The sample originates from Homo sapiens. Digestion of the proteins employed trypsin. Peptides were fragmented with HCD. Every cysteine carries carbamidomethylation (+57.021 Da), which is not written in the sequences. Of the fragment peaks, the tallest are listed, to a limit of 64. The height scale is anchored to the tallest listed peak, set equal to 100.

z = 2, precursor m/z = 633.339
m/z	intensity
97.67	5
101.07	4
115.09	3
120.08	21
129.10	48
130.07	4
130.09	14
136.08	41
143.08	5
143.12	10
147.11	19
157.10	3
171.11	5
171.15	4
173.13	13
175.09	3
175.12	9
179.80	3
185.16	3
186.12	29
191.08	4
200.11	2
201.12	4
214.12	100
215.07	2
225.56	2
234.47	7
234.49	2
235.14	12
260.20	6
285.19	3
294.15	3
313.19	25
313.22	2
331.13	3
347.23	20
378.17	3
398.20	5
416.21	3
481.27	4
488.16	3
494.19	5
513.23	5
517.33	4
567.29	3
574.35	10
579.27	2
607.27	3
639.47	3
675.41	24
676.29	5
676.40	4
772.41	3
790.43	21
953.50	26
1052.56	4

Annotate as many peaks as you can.
147.11 [y1+], 260.20 [y2+], 347.23 [y3+], 517.33 [y5+], 574.35 [y6+], 675.41 [y7+], 790.43 [y8+], 953.50 [y9+], 1052.56 [y10+], 214.12 [b2+], 313.19 [b3+], 129.10 [y1-H2O+], 130.09 [y1-NH3+], 772.41 [y8-H2O+], 186.12 [a2+], 285.19 [a3+], 143.12 [int(GL-CO)], 171.11 [int(GL)], 173.13 [int(LS-CO)], 201.12 [int(LS)], 331.13 [int(DTGG)], 378.17 [int(VYD)], 136.08 [imm. Y]

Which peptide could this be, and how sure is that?
1. (carb)-GIVYDTGGLSIK: almost certain, 99%

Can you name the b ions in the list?
b2 and b3.

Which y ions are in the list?
y1, y2, y3, y5, y6, y7, y8, y9 and y10.

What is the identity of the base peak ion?
Ion b2+ is the peak at m/z 214.12: the first 2 residues (GI), charge 1+.